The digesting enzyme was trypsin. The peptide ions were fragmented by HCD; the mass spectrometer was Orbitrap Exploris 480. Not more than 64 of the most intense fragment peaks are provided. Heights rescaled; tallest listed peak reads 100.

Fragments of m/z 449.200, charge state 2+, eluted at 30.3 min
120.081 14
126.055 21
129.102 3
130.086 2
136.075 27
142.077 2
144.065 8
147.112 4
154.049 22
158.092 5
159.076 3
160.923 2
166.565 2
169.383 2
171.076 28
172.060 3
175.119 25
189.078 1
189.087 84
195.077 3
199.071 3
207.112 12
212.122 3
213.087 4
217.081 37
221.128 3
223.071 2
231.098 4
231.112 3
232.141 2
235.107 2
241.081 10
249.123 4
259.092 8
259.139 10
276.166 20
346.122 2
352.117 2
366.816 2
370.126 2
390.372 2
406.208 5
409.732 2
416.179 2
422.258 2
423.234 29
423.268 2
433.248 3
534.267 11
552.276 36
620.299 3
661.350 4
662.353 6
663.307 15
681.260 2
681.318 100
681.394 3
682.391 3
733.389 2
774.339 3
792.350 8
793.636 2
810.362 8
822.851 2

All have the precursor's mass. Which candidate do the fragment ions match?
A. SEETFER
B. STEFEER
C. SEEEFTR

C, i.e. SEEEFTR. Matched b and y ions per candidate: 6 for A, 3 for B and 8 for C.

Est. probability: 99%
Peak identities: imm F 120.081 | y1-17 158.092 | y1 175.119 | a2 189.087 | b2-18 199.071 | b2 217.081 | internal-FT-28 221.128 | internal-EE-28 231.098 | internal-FT-18 231.112 | internal-EE-18 241.081 | internal-FT 249.123 | internal-EE 259.092 | y2-17 259.139 | y2 276.166 | b3 346.122 | y3-17 406.208 | y3 423.234 | y4-18 534.267 | y4 552.276 | y5-18 663.307 | y5 681.318 | y6-18 792.350 | y6 810.362